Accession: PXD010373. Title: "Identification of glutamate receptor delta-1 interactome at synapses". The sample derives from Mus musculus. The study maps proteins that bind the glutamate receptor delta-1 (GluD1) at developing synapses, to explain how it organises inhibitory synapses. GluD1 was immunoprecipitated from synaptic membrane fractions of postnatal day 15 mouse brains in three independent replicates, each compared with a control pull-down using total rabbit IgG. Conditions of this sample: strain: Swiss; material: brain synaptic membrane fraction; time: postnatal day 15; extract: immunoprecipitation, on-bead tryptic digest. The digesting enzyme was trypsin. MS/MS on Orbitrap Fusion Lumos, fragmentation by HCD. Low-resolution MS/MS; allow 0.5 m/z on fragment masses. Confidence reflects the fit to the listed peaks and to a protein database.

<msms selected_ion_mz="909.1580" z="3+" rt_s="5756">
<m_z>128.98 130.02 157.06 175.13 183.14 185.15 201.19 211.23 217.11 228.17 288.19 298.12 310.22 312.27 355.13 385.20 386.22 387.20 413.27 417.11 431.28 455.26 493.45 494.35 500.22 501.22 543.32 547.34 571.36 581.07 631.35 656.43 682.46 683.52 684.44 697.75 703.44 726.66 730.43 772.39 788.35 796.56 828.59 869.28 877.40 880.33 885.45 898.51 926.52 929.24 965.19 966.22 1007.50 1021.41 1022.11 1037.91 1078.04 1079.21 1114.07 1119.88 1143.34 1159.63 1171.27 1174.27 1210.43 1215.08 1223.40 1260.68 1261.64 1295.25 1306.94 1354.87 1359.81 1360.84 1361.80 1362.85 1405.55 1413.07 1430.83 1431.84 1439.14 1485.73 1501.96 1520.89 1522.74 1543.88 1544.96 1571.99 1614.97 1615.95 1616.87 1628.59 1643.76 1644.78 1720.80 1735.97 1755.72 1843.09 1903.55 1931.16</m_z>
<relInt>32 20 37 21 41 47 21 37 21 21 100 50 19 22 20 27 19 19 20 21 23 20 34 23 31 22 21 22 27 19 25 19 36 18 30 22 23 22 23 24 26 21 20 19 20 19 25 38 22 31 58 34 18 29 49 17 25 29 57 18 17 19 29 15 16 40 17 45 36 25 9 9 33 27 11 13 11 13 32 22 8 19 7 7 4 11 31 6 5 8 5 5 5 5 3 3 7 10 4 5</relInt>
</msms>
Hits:
1. SPLSDAILGEQALAVTDDKVSVLDLR - secure
PTMs: none
Precursor mass error: -0.9 ppm
Intensity explained: 41%
Bond coverage: 17 of 25
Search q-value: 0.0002
Protein's organism: Mus musculus
Measured neutral mass: 2724.452 Da
Residues the ladder does not order: G9-Q11, K19-D24
Fragment assignments:
| m/z | ion |
|---|---|
| 157.06 | a2 or y1-H2O |
| 175.13 | y1 |
| 185.15 | b2 |
| 288.19 | y2 |
| 298.12 | b3 |
| 385.20 | b4 |
| 500.22 | b5 |
| 543.32 | a6 |
| 571.36 | b6 |
| 656.43 | a7 |
| 772.39 | y14 2+ |
| 880.33 | y25 3+ |
| 929.24 | y8 |
| 965.19 | y18 2+ |
| 1021.41 | y19 2+ |
| 1078.04 | y20 2+ |
| 1114.07 | y21 2+ |
| 1159.63 | y10 |
| 1171.27 | y22 2+ |
| 1215.08 | y23 2+ |
| 1260.68 | y11 |
| 1261.64 | y11 isotope |
| 1359.81 | y12 |
| 1360.84 | y12 isotope |
| 1430.83 | y13 |
| 1431.84 | y13 isotope |
| 1543.88 | y14 |
| 1614.97 | y15 |